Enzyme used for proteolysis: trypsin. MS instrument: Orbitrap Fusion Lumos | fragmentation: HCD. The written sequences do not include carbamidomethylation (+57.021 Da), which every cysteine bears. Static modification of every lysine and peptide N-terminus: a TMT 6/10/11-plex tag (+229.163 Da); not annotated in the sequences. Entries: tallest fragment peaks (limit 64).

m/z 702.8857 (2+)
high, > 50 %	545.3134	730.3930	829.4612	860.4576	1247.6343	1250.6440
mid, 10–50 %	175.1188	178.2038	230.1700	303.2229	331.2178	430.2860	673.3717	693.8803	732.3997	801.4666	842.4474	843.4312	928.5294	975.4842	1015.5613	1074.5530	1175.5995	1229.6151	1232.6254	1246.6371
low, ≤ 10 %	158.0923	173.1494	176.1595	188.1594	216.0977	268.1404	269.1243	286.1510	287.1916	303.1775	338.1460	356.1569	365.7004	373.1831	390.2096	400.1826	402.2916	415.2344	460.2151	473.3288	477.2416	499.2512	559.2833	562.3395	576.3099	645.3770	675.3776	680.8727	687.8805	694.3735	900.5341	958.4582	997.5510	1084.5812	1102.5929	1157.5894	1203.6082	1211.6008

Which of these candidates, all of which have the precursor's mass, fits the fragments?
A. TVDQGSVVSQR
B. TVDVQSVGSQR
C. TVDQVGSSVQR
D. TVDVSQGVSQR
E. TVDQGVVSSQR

Which one? E, TVDQGVVSSQR. The counts of b and y ions that match are 15 for A, 11 for B, 13 for C, 11 for D and 19 for E.

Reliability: firm
Identified fragments:
  158.0923 y1-NH3
  175.1188 y1
  216.0977 internal-SQ
  230.1700 cleaved tag
  286.1510 y2-NH3
  303.1775 y2
  303.2229 a1
  331.2178 b1
  373.1831 y3-NH3
  390.2096 y3
  400.1826 internal-VDQG
  402.2916 a2
  430.2860 b2
  460.2151 y4-NH3
  477.2416 y4
  545.3134 b3
  559.2833 y5-NH3
  576.3099 y5
  645.3770 a4
  673.3717 b4
  675.3776 y6
  693.8803 precursor-H2O²⁺
  694.3735 precursor-NH3²⁺
  730.3930 b5
  732.3997 y7
  801.4666 a6
  829.4612 b6
  842.4474 y8-H2O
  843.4312 y8-NH3
  860.4576 y8
  900.5341 a7
  928.5294 b7
  958.4582 y9-NH3
  975.4842 y9
  997.5510 b8-H2O
  1015.5613 b8
  1074.5530 y10
  1084.5812 b9-H2O
  1102.5929 b9